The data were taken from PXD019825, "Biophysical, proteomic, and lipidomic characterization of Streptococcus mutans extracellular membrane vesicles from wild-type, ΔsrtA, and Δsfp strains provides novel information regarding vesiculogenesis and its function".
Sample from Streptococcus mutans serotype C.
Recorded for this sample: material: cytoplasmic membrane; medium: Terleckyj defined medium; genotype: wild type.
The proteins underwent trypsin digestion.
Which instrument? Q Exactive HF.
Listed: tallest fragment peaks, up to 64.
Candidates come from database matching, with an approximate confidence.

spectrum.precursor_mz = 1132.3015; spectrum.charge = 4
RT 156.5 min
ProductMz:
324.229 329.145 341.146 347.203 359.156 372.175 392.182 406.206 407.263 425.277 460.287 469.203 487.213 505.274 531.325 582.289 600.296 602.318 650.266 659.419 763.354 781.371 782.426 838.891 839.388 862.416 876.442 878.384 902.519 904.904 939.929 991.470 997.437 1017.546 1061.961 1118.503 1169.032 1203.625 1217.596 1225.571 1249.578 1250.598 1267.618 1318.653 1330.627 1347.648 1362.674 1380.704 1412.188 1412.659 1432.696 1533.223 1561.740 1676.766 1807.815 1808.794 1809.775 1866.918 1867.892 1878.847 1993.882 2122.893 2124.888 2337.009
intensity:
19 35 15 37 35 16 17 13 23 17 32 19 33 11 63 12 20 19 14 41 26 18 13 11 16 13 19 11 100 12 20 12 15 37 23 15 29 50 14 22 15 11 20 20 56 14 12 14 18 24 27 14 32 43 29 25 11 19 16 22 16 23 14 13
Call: SAAEQIDYIEELVNKYPIITIEDAMDENDWDGWKALTAR
Confidence: near certain
Runners-up: none found
Elemental formula: C201H305N49O68S; Precursor error: +3.0 ppm; Cleavages seen: 26 of 38; Organism: Streptococcus mutans; Observed mass: 4525.177 Da
Assignments: y3 at 347.203 | y4 at 460.287 | y5 at 531.325 | y6 at 659.419 | y8 at 902.519 | y9 at 1017.546 | y10 at 1203.625 | y10(2+) at 602.318 | y11 at 1318.653 | y12 at 1432.696 | y13 at 1561.740 | y13(2+) at 781.371 | y14 at 1676.766 | y14(2+) at 838.891 | y15 at 1807.815 | y16 at 1878.847 | y16(2+) at 939.929 | y17 at 1993.882 | y17(2+) at 997.437 | y18 at 2122.893 | y18(2+) at 1061.961 | y19(2+) at 1118.503 | y20(2+) at 1169.032 | y21(2+) at 1225.571 | y23(2+) at 1330.627 | y24(2+) at 1412.188 | y26(2+) at 1533.223 | b4 at 359.156 | b5 at 487.213 | b6 at 600.296 | b8 at 878.384 | b9 at 991.470 | b16 at 1866.918 | b4-H2O at 341.146 | b5-H2O at 469.203 | b6-H2O at 582.289 | internal PII at 324.229 | internal AEQ at 329.145 | internal IEE at 372.175 | internal IDY at 392.182 | internal NKY at 406.206 | internal PIIT at 425.277 | internal VNKY at 505.274 | y14(2+) 13C at 839.388